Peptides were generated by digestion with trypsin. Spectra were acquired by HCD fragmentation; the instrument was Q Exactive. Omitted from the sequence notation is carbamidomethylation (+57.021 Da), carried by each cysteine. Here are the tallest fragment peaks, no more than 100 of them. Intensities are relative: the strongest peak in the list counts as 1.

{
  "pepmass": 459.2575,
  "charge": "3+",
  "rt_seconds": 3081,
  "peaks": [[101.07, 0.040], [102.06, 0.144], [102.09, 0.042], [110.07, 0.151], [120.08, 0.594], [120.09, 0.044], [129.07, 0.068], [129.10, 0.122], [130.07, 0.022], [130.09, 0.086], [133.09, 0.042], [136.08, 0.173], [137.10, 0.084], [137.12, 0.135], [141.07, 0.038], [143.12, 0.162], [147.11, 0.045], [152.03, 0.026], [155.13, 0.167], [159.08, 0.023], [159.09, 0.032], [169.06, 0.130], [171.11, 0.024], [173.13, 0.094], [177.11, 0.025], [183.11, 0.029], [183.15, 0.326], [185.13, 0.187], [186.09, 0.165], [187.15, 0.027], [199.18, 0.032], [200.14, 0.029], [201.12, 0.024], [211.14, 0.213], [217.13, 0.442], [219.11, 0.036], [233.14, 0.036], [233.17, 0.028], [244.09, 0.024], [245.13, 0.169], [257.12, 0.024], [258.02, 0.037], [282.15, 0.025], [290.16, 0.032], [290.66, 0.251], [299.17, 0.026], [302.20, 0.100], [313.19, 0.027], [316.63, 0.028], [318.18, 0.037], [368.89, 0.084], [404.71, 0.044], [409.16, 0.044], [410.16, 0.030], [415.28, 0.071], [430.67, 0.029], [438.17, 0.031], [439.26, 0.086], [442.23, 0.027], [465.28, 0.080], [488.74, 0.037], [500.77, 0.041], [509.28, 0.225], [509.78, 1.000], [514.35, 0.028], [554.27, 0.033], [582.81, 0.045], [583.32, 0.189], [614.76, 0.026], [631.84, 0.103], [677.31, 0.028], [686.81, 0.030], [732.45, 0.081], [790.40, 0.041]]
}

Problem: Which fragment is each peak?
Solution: {"y1": 185.13, "y2": 299.17, "y3": 465.28, "y3++": 233.14, "y4++": 290.66, "y6++": 404.71, "y8++": 509.78, "y9++": 583.32, "y10++": 631.84, "b2": 211.14, "y2-NH3": 282.15, "y8-H2O++": 500.77, "a2": 183.15, "int. PF-CO": 217.13, "int. PF": 245.13, "int. PIID": 439.26, "imm F": 120.08}

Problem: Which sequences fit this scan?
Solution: LPFPIIDDR(+10)NR(+10) [very strong]